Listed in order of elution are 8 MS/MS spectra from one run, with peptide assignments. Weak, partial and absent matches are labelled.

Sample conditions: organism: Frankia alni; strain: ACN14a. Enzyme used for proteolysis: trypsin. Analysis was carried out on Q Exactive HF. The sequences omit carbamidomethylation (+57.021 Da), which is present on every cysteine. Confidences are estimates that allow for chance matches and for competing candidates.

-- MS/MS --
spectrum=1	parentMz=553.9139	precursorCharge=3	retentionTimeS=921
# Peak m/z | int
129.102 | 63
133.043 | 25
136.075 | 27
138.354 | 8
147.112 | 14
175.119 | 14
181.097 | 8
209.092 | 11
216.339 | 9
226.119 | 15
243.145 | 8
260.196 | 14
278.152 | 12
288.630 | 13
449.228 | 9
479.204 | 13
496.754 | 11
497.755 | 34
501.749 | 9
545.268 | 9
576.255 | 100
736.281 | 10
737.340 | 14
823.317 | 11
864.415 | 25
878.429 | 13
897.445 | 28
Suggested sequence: NTKTEYVSCPSCGR selected as M+1 (90%)
Calculated mass: 1657.7188 Da
Bonds covered: 6 of 13
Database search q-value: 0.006
Order not fixed by the main ion series: N1-Y6, S11-G13
Fragment annotation: Imm-C(cam) (133.043), Imm-Y (136.075), y1 (175.119), y5²⁺ (288.630), y4 (479.204), y5 (576.255), y6 (736.281), b6 (737.340), y7 (823.317)

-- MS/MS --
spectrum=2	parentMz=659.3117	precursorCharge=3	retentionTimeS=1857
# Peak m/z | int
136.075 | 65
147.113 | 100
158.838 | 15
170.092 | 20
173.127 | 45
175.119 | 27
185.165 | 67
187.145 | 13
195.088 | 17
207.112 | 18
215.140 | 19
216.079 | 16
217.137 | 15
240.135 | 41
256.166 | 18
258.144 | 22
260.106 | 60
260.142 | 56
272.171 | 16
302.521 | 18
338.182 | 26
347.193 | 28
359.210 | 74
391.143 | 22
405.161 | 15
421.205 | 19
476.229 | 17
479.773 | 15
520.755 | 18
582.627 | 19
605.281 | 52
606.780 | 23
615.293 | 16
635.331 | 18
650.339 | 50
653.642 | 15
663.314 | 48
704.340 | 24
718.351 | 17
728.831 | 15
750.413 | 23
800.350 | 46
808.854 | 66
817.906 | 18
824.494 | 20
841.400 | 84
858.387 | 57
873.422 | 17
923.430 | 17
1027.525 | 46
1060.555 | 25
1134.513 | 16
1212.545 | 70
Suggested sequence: MKVCMLGDAQHVEEAEK selected as M+1 (99%)
Calculated mass: 1973.9009 Da
Bonds covered: 13 of 16
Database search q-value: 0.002
Order not fixed by the main ion series: G7-D8, A9-Q10, A15-E16
Fragment annotation: y1 (147.113), y2-H2O (258.144), internal VC (260.106), b2 (260.142), y3 (347.193), b3 (359.210), internal VCM (391.143), internal CML (405.161), y7²⁺ (421.205), y4 (476.229), y9²⁺ (520.755), y5 (605.281), y11²⁺ (606.780), y16³⁺ (615.293), y12²⁺ (663.314), y6 (704.340), y13²⁺ (728.831), y14-NH3²⁺ (800.350), y14²⁺ (808.854), y7 (841.400), y15²⁺ (858.387), b10 (1134.513), y11 (1212.545)

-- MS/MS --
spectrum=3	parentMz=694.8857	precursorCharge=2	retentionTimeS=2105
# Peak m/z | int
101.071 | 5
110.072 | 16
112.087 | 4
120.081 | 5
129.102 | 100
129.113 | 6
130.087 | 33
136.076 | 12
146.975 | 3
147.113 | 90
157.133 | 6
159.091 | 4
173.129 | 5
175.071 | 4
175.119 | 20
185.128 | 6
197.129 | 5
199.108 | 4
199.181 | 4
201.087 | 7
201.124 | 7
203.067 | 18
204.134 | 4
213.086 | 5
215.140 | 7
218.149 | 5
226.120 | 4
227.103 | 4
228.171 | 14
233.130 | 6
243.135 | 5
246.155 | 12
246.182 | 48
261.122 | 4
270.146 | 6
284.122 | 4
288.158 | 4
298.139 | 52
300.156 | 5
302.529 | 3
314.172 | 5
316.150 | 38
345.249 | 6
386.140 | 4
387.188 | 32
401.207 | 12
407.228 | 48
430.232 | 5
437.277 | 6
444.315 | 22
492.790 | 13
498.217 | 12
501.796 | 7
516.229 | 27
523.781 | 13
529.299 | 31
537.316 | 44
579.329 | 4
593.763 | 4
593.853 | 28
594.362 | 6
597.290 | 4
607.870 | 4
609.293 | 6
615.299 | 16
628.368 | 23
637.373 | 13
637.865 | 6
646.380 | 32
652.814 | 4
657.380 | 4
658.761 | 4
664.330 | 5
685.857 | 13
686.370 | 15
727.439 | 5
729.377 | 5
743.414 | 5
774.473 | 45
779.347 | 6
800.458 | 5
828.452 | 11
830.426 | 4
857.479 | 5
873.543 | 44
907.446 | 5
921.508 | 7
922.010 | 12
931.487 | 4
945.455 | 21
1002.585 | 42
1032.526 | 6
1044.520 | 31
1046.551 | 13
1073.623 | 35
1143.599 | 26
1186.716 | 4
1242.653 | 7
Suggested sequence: DSLAEAKSD(me)IVVK (60%); else DSLAEAK(me)SDIVVK (25%)
Same sequence; the site is what is uncertain.
Fragment annotation for the first candidate: y1-H2O (129.102), y1-NH3 (130.087), y1 (147.113), internal LA-CO (157.133), internal SL-CO (173.129), a2 (175.071), internal LA (185.128), internal AE (201.087), internal SL (201.124), b2 (203.067), internal D(me)I-CO (215.140), y2-H2O (228.171), internal D(me)I (243.135), y2 (246.182), a3 (288.158), b3-H2O (298.139), internal LAE (314.172), b3 (316.150), y3 (345.249), b4 (387.188), y8²⁺ (437.277), y9-H2O²⁺ (492.790), b5-H2O (498.217), y9²⁺ (501.796), b5 (516.229), y10²⁺ (537.316), y11²⁺ (593.853), y12-H2O²⁺ (628.368), y12²⁺ (637.373), y6-NH3 (657.380), parent-NH3²⁺ (686.370), y8 (873.543), y9 (1002.585), b10 (1044.520), y10 (1073.623), b11 (1143.599), y11 (1186.716), b12 (1242.653)

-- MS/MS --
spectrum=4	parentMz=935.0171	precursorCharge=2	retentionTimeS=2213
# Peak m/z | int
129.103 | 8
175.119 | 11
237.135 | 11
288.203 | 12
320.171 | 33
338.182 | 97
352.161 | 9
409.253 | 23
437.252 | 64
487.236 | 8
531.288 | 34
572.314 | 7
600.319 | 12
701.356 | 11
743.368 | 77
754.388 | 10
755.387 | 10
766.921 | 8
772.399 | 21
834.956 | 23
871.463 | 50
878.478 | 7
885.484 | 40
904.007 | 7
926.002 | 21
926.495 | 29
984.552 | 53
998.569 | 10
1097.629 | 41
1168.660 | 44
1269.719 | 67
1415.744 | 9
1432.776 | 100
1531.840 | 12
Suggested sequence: LSHVYTAILKPDNE(me)VR (80%); else LSHVYTAILKPDNEVR(me) (5%)
Same sequence; the site is what is uncertain.
Fragment annotation for the first candidate: y1 (175.119), internal HV (237.135), b3-H2O (320.171), b3 (338.182), a4 (409.253), b4 (437.252), y4 (531.288), b5 (600.319), b6 (701.356), y6 (743.368), b7-H2O (754.388), b7 (772.399), y14²⁺ (834.956), y7 (871.463), y15²⁺ (878.478), b8 (885.484), parent-H2O²⁺ (926.002), parent-NH3²⁺ (926.495), y8 (984.552), b9 (998.569), y9 (1097.629), y10 (1168.660), y11 (1269.719), y12-NH3 (1415.744), y12 (1432.776), y13 (1531.840)

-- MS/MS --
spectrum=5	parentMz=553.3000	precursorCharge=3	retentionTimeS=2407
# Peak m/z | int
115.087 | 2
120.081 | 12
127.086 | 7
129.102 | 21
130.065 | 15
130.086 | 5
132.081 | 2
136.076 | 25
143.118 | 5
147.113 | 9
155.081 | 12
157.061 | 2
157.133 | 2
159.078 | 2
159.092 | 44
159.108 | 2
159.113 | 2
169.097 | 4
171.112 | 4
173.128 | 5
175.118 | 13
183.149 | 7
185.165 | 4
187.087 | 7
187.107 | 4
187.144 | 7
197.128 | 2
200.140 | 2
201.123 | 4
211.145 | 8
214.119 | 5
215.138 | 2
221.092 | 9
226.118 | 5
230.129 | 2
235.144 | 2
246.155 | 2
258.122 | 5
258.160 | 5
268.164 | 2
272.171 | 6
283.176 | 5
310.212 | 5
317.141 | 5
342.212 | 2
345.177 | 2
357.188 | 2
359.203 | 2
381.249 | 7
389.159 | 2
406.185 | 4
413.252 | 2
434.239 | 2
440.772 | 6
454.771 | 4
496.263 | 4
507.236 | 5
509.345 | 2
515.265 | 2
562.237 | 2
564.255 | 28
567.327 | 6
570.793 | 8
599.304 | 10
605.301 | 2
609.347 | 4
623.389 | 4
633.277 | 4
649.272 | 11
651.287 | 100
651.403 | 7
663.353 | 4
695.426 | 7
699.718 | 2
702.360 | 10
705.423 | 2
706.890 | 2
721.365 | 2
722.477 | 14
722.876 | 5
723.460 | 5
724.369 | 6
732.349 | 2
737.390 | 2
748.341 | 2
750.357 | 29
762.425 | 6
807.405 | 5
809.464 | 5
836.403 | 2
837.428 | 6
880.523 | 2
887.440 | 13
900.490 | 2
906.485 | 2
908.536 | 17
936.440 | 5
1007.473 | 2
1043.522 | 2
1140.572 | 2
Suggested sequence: INKPVVAWVSGTCAR (40%); else VQKPVVAWVSGTCAR (35%); else VNK(me)PVVAWVSGTCAR (10%)
More than one sequence is compatible with the scan.
Fragment annotation for the first candidate: internal VA-CO (143.118), internal GT (159.078), Imm-W (159.092), internal VS-CO (159.113), internal VS-H2O (169.097), internal VA (171.112), y1 (175.118), internal VS (187.107), internal PV (197.128), a2 (200.140), internal AW-CO (230.129), y2 (246.155), internal AW (258.122), b5-NH3²⁺ (268.164), y6-H2O²⁺ (317.141), internal VSGT (345.177), y3-NH3 (389.159), y3 (406.185), b8²⁺ (454.771), y4 (507.236), y5 (564.255), b11-H2O²⁺ (567.327), y6-H2O (633.277), y6 (651.287), b7-NH3 (705.423), y7-H2O (732.349), y7 (750.357), b8 (908.536), y8 (936.440), y9 (1007.473)

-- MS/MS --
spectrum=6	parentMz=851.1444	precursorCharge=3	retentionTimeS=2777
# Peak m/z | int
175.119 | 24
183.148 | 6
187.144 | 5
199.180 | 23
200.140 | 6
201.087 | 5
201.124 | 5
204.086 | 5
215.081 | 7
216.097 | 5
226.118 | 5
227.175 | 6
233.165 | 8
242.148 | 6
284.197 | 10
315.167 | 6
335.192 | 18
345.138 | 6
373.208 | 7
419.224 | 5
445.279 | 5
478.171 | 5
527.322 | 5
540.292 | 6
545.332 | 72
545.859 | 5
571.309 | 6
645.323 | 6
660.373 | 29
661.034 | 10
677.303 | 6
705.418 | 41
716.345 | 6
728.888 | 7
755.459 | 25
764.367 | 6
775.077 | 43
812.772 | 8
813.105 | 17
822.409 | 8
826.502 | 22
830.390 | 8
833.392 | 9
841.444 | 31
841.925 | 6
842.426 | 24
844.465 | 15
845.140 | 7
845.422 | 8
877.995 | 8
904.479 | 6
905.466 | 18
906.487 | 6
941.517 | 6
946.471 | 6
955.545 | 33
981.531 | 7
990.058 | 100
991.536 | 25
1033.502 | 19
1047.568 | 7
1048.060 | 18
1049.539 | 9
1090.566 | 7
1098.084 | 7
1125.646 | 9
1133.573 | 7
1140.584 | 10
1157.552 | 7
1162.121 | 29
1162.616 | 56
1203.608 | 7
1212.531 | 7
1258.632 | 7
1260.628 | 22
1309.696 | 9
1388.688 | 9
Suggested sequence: LIGATDPQKSEPGTIRGDLAVVVGR selected as M+2 (90%)
Calculated mass: 2548.3973 Da
Bonds covered: 9 of 24
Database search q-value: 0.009
Order not fixed by the main ion series: Q8-E11, P12-G24
Fragment annotation: y1 (175.119), a2 (199.180), b2 (227.175), internal IGA (242.148), b3 (284.197), internal GATD (345.138), b6 (571.309), y14²⁺ (705.418), y23³⁺ (775.077), y24³⁺ (812.772), y24³⁺+i (813.105), parent-H2O³⁺ (844.465), y18²⁺ (941.517), y19-NH3²⁺ (981.531), y19²⁺ (990.058), y20²⁺ (1047.568), y20²⁺+i (1048.060), y21²⁺ (1098.084), b11 (1140.584), y23²⁺ (1162.121), y23²⁺+i (1162.616)

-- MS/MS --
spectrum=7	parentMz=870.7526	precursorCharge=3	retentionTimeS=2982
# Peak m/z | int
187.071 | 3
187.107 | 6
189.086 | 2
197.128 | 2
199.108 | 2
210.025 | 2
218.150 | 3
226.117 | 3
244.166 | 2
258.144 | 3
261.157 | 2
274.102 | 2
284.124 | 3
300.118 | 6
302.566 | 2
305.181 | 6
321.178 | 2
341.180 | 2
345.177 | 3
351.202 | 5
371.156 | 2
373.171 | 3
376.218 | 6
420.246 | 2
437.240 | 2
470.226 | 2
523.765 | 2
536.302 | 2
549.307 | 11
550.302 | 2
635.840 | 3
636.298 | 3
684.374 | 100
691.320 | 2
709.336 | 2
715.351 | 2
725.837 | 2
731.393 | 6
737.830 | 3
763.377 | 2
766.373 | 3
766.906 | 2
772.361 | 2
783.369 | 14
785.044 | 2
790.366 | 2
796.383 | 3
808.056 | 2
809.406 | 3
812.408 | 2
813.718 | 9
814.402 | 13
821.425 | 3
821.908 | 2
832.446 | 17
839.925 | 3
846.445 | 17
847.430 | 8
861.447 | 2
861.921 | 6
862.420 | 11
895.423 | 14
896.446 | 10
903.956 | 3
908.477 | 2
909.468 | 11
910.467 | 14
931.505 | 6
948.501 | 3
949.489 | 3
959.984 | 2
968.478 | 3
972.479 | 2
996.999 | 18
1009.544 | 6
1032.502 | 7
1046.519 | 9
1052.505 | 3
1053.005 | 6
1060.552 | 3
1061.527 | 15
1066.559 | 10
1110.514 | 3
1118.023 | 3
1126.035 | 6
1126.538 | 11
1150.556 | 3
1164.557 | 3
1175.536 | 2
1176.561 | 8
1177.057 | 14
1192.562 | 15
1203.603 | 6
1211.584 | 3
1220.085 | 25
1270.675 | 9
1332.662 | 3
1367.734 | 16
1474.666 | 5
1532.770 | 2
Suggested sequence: AVSTEEGEQFAKEHGLIFMEASAK selected as M+1 (90%)
Calculated mass: 2608.2479 Da
Bonds covered: 19 of 23
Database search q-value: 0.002
Order not fixed by the main ion series: A1-V2, F10-K12, A23-K24
Fragment annotation: y2 (218.150), b3 (258.144), y3 (305.181), b4-H2O (341.180), y4 (376.218), b5-H2O (470.226), y6 (636.298), b14²⁺ (772.361), y7 (783.369), y22³⁺ (813.718), y15²⁺ (839.925), y8 (896.446), y16²⁺ (903.956), y17-NH3²⁺ (959.984), y17²⁺ (968.478), y18²⁺ (996.999), y9 (1009.544), y19-H2O²⁺ (1052.505), b19²⁺ (1053.005), y19²⁺ (1061.527), y10 (1066.559), y20²⁺ (1126.035), y20²⁺+i (1126.538), y21²⁺ (1176.561), y21²⁺+i (1177.057), y11 (1203.603), y22-NH3²⁺ (1211.584), y22²⁺ (1220.085), y12 (1332.662)

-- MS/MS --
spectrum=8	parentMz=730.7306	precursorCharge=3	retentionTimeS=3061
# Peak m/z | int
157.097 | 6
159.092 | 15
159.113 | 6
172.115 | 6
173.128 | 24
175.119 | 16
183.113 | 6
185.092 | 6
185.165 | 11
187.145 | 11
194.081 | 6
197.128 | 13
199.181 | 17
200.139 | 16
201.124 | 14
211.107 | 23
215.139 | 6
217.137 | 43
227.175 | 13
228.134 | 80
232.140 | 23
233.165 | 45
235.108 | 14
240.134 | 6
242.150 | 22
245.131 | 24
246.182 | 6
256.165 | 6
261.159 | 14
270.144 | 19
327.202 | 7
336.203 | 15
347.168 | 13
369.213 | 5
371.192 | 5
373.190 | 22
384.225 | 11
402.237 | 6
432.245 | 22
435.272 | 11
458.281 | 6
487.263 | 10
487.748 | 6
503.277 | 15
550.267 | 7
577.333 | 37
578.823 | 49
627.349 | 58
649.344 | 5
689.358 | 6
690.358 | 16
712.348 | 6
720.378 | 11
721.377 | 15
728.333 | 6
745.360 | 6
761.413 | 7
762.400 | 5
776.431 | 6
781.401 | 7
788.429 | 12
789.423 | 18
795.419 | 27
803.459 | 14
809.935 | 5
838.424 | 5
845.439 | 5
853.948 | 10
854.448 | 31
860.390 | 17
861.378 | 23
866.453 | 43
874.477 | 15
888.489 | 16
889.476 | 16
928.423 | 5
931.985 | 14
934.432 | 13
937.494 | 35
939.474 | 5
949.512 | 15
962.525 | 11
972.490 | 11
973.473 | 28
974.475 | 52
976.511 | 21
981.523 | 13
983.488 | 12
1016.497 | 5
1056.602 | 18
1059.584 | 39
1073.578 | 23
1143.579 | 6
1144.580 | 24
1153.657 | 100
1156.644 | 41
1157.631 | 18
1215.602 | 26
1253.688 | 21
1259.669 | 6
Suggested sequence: VQVGVFSATM(ox)PPEALEITRK selected as M+1 (80%)
Fragment annotation: a2 (200.139), b2-NH3 (211.107), b2 (228.134), internal VGV (256.165), b3 (327.202), b4 (384.225), y10²⁺ (577.333), b8 (788.429), y15-NH3²⁺ (845.439), y15²⁺ (853.948), y15²⁺+i (854.448), b9 (889.476), y17²⁺ (931.985), y18²⁺ (981.523), y9 (1056.602), y10 (1153.657)